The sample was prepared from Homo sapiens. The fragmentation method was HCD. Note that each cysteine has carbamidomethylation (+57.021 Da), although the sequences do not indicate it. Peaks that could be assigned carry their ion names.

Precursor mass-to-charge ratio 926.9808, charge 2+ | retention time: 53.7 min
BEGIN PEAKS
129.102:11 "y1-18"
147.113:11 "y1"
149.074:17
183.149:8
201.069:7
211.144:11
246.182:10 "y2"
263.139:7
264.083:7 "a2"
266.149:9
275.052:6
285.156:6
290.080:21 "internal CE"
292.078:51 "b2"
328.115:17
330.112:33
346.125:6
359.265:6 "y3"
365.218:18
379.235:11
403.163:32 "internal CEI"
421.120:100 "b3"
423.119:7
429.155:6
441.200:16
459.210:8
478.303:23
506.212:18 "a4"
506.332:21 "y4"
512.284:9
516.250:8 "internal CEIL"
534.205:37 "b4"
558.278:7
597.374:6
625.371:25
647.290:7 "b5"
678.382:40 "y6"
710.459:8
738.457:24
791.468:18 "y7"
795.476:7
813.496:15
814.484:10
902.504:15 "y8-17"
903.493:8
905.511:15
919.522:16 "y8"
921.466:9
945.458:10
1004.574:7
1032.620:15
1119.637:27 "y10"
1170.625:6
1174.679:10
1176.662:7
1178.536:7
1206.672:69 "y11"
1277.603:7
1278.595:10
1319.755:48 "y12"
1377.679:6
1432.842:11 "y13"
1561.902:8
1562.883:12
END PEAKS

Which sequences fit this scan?
MCEILSSLQIGDFLVK (0.99)

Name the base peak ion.
Identity of m/z 421.120: b3 - the first 3 residues (MCE), charge 1+.

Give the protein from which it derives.
Histidine--tRNA ligase, cytoplasmic (HARS1, P12081), residues 195 to 210.